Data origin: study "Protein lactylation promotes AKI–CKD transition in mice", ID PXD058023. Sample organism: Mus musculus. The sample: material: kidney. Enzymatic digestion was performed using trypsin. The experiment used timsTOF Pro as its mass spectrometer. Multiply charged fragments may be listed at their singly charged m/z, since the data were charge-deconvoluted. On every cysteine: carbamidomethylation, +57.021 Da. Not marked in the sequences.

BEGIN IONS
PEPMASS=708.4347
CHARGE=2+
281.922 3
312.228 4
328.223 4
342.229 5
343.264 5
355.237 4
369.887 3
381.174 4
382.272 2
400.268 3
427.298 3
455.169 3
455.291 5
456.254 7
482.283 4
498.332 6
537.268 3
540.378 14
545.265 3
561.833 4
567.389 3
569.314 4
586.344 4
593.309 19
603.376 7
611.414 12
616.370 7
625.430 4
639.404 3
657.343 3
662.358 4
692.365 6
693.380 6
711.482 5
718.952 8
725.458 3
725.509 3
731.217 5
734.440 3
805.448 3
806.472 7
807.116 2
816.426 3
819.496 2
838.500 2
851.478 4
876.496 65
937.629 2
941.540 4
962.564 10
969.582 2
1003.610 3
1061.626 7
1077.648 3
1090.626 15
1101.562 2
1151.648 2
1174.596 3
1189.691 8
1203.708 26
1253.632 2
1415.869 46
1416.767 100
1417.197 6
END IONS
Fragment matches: 593.309 [y_5] | 692.365 [y_6 +V] | 805.448 [y_7 +I] | 876.496 [y_8 +A] | 1090.626 [y_9 +K[hydroxyisobutyryl]] | 1203.708 [y_10 +L] | 540.378 [b_4] | 611.414 [b_5 +A] | 1415.869 [p] | 498.332 [int VLK[hydroxyisobutyryl]A]
Best candidate: LVLK[hydroxyisobutyryl]AIVNNAFK
Match confidence: 0.90
Not ruled out: none close
Elemental formula: C67H114N16O17
Monoisotopic mass: 1414.8548 Da
Precursor error: +0.0 ppm
Intensity explained: 40%
Bond coverage: 6 of 11
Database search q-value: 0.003
From protein: Acyl-coenzyme A thioesterase 11 (Acot11, Q8VHQ9)
Residues: 283-294
Measured neutral mass: 1414.855 Da
Residues whose order the peaks leave open: L1-V2, N8-K12